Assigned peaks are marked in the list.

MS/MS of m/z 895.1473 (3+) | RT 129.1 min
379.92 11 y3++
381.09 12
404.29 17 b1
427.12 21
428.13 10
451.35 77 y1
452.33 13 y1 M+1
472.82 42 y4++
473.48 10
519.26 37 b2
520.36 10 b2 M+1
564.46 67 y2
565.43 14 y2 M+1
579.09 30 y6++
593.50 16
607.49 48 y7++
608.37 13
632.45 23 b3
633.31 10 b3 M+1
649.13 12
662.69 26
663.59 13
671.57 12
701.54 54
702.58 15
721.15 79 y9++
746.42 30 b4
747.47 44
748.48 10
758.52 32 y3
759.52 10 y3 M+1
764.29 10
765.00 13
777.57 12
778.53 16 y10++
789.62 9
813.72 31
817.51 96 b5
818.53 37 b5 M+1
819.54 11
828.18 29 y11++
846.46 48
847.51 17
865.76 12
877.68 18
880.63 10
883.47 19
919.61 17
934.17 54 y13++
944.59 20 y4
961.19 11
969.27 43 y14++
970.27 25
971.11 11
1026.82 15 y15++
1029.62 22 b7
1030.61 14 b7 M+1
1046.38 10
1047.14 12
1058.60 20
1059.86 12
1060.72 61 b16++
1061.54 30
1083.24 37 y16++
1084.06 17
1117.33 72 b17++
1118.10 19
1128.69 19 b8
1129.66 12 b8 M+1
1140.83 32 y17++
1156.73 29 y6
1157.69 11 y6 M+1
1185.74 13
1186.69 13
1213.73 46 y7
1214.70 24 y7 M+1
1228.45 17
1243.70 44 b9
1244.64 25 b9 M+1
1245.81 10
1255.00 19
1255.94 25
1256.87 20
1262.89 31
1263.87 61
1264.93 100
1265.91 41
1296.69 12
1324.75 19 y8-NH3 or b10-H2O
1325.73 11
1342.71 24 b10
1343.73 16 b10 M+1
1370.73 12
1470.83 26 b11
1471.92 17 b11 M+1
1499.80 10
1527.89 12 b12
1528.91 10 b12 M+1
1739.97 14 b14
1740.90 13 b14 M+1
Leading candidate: [+304.2071]-VDINAPDVDVQGPDWH[+57.0215]LK[+304.2071] (85%)
Theoretical neutral mass: 2682.4263 Da; Matched intensity: 58%; Organism: Homo sapiens; Precursor neutral mass: 2682.420 Da

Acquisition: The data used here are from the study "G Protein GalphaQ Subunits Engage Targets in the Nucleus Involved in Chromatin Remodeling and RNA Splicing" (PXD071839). Taxon: Homo sapiens. Recorded for this sample: strain: HEK293A; material: cells; extract: streptavidin pulldown of biotinylated proteins; multiplexed conditions: Galphaq(Q209L)-TurboID, Galphaq(wild type)-TurboID, TurboID-CaaX control. The sample was digested using trypsin. The measurements used Orbitrap Fusion as the mass spectrometer and CID for fragmentation. The fragment scans are low resolution (about ±0.5 m/z).